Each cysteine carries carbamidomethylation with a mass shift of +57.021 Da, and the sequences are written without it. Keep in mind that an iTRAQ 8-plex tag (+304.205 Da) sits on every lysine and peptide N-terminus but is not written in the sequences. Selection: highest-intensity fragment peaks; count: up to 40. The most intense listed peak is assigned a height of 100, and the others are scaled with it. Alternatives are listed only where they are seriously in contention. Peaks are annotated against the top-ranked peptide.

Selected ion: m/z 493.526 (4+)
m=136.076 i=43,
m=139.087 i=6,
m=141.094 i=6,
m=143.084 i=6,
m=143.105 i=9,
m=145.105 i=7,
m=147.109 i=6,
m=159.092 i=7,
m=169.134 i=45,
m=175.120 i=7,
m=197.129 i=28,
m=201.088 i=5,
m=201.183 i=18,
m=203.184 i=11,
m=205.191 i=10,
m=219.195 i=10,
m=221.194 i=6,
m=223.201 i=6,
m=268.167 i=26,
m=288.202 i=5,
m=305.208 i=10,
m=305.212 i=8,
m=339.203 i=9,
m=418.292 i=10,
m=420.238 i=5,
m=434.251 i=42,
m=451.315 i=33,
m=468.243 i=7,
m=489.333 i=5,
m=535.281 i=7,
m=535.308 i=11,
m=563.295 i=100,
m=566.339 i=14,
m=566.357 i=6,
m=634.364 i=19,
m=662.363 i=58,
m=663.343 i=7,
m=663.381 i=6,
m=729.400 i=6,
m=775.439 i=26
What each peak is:
ion	m/z
y1 +K	451.32
y2 +D	566.34
y3 +Y	729.40
b1 +E	434.25
b2 +E	563.30
b3 +V	662.36
b4 +I	775.44
a3	634.36
int(PV)	197.13
int(PVAAE)	468.24
Imm-Y	136.08
intact tag	305.21
Peptide: EEVIPVAAEYDK - 99%
Mods: only the fixed ones | Formula: C75[13C]14H143N19[15N]2O28 | Intensity explained: 59% | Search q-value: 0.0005 | Protein match: Medium-chain specific acyl-CoA dehydrogenase, mitochondrial (ALDH1A3, A0ABI7Y1A1) | Measured neutral mass: 1970.075 Da

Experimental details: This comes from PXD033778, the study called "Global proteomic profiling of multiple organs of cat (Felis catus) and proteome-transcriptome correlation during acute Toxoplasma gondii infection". The biological material was derived from Felis catus. Experimental condition: time: 7 days post-infection. Digestion: trypsin. Tandem mass spectra were obtained on TripleTOF 5600.